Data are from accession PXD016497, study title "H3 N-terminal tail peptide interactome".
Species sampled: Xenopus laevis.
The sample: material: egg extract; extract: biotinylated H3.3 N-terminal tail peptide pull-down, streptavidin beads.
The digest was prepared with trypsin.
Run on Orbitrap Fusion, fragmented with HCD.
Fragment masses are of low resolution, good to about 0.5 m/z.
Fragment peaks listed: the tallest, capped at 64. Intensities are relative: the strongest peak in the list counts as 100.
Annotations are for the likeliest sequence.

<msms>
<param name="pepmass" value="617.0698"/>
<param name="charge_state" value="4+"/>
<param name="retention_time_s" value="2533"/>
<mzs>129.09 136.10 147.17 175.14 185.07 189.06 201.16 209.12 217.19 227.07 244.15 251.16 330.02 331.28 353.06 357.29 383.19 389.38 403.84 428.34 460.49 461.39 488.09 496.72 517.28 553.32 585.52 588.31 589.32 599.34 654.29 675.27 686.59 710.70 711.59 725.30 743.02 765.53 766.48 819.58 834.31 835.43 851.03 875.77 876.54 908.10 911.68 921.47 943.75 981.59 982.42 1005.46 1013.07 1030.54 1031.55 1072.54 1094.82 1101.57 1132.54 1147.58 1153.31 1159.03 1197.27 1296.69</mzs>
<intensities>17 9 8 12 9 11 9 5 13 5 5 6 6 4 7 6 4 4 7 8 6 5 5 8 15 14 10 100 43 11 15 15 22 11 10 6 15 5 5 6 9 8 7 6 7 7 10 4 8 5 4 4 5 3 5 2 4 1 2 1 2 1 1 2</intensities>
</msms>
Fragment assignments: y1 at 175.14 | a2 at 189.06 | b2 at 217.19 | b3 at 330.02 | y2 at 331.28 | b7++ at 383.19 | y6++ at 403.84 | y7++ at 460.49 | y9++ at 585.52 | y17+++ at 675.27 | y11++ at 686.59 | y12++ at 743.02 | b8-H2O at 834.31 | y14++ at 851.03 | y15++ at 908.10 | y16++ at 943.75 | b9 at 981.59 | b12 at 1296.69
First choice: SEILHANSELSDIHIQSM[Oxidation]LRR (0.99)
Mods: oxidation on M18; Chemical formula: C103H173N33O35S; Calculated mass: 2464.2493 Da; Mass error: +0.3 ppm; Explained intensity: 28%; Backbone bonds with an ion: 13 of 20; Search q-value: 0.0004; Protein match: acetyl-CoA carboxylase (LOC108715603, A0A1L8HZX3); Protein's organism: Xenopus laevis; Precursor neutral mass: 2464.250 Da; Order not fixed by the main ion series: S1-E2, S8-E9, S11-D12, I13-H14, Q16-L19